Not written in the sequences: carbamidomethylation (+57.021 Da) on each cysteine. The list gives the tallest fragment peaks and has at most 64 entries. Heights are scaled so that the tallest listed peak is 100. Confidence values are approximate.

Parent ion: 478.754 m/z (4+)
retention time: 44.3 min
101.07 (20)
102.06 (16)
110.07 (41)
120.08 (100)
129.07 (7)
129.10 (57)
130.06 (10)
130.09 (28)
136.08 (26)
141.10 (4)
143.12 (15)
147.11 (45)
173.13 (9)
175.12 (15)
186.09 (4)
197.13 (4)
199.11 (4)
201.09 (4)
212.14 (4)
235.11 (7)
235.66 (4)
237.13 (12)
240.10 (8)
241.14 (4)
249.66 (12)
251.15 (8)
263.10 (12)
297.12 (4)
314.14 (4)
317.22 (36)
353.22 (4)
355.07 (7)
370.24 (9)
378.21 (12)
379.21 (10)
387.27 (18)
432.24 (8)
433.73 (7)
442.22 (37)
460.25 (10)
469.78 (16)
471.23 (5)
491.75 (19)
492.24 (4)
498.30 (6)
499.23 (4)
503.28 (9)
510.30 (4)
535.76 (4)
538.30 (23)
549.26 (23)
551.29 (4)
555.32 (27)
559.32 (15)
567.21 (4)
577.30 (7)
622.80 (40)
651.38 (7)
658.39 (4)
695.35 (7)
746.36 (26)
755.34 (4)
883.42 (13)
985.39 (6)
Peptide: KIQQGLFDVHNEAN(deam)GIK
ID confidence: 99%
Competing matches: nothing close
Modifications: deamidation on N14 | Source protein: Ras-related protein Rab-2B (RAB2B, Q8WUD1)
Interpreted peaks: 101.07 -> Q immonium; 102.06 -> E immonium; 110.07 -> H immonium; 120.08 -> F immonium; 129.10 -> y1-H2O+; 130.09 -> y1-NH3+; 147.11 -> y1+; 186.09 -> internal-QG; 201.09 -> internal-EA; 235.11 -> internal-FD-CO; 237.13 -> internal-VH; 241.14 -> b4-NH3++; 249.66 -> b4++; 263.10 -> internal-FD; 314.14 -> internal-QQG; 317.22 -> y3+; 353.22 -> b3-NH3+; 370.24 -> b3+; 432.24 -> y4+; 442.22 -> y8++; 491.75 -> y9++; 498.30 -> b4+; 499.23 -> internal-FDVH; 503.28 -> y5+; 538.30 -> b5-NH3+; 549.26 -> y10++; 555.32 -> b5+; 622.80 -> y11++; 651.38 -> b6-NH3+; 746.36 -> y7+; 883.42 -> y8+

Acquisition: The origin of the sample is Homo sapiens. Conditions of this sample: material: ejaculated spermatozoa. enzyme=trypsin. The experiment used HCD for fragmentation.